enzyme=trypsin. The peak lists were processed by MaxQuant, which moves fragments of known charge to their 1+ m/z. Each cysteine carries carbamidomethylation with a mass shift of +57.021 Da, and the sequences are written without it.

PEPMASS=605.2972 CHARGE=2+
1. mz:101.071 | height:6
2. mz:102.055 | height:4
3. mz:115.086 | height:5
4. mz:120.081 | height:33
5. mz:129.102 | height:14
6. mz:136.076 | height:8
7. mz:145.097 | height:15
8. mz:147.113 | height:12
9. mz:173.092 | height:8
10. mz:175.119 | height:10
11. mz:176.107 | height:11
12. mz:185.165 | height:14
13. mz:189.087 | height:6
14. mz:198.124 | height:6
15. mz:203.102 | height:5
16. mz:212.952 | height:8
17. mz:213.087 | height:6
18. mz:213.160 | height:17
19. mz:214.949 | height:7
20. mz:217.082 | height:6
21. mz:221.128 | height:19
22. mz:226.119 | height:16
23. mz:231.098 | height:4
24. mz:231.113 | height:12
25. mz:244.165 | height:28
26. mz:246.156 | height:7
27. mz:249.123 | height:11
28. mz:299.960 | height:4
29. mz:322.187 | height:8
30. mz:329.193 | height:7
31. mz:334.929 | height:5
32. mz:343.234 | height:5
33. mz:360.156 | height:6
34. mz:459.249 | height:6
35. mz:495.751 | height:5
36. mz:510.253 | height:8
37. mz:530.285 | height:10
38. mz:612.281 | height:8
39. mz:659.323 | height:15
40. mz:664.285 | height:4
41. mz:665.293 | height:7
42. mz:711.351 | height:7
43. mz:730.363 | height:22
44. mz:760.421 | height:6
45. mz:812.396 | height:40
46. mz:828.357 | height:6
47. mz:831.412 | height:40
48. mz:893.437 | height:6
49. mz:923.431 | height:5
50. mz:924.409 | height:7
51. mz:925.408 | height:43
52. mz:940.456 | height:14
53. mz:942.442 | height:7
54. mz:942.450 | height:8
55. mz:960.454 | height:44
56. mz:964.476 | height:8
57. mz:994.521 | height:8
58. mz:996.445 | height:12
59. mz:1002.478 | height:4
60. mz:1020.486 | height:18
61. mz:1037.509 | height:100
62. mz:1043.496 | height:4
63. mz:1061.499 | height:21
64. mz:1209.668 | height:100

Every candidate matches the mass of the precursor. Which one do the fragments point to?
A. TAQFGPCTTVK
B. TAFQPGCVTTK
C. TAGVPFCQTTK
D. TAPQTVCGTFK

D, i.e. TAPQTVCGTFK. Matching b and y ions: 3 for A, 3 for B, 3 for C and 7 for D.

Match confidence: fairly high, 90%
What each peak is:
- y1, 147.113
- y5, 612.281
- y6, 711.351
- y7, 812.396
- y8, 940.456
- y9, 1037.509
- b2, 173.092
- y1-18, 129.102
- y8-17, 923.431
- y9-17, 1020.486
- y9-18^2, 510.253
- a2, 145.097
- immonium Q, 101.071
- immonium F, 120.081